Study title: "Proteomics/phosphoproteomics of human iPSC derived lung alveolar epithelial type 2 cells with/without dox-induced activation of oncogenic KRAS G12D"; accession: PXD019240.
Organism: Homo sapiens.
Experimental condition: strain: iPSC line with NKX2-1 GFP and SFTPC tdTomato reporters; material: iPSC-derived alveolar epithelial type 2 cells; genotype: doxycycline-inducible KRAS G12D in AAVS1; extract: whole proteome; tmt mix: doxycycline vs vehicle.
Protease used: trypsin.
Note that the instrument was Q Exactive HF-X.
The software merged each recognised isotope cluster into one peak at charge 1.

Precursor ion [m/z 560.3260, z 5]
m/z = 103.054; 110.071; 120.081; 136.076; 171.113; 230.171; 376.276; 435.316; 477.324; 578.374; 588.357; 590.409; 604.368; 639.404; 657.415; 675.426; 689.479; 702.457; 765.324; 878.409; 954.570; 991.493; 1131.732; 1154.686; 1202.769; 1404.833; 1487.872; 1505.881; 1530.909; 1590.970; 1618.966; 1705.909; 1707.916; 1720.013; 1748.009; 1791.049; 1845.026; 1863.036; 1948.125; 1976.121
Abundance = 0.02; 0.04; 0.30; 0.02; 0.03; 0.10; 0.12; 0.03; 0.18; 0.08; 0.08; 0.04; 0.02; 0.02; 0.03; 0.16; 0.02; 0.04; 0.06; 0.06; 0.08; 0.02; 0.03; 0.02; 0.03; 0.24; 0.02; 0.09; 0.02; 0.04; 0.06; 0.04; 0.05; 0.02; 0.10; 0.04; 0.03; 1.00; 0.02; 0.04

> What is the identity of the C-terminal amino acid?
K, that is, lysine.

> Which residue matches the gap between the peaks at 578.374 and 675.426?
It works out to 97.052, which fits proline (P) (residue mass 97.053).

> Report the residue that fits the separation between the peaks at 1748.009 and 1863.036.
The peaks are 115.027 apart, matching aspartate (D) with residue mass 115.027.

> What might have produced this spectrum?
(+229.16)-K(+229.16)DEK(+229.16)TDTLEDLFPTTK(+229.16) (prob. 99%)

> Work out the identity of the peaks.
120.081 -> immonium F, 230.171 -> intact tag, 376.276 -> y1, 477.324 -> y2, 578.374 -> y3, 588.357 -> int(EK(+229.16)T), 657.415 -> y4-H2O, 675.426 -> y4, 702.457 -> b2, 1404.833 -> b6, 1487.872 -> b7-H2O, 1505.881 -> b7, 1590.970 -> a8, 1618.966 -> b8, 1720.013 -> a9, 1748.009 -> b9, 1845.026 -> b10-H2O, 1863.036 -> b10, 1948.125 -> a11, 1976.121 -> b11

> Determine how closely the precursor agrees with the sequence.
The calculated m/z equals 560.3259; accordingly, the error equals +0.1 ppm.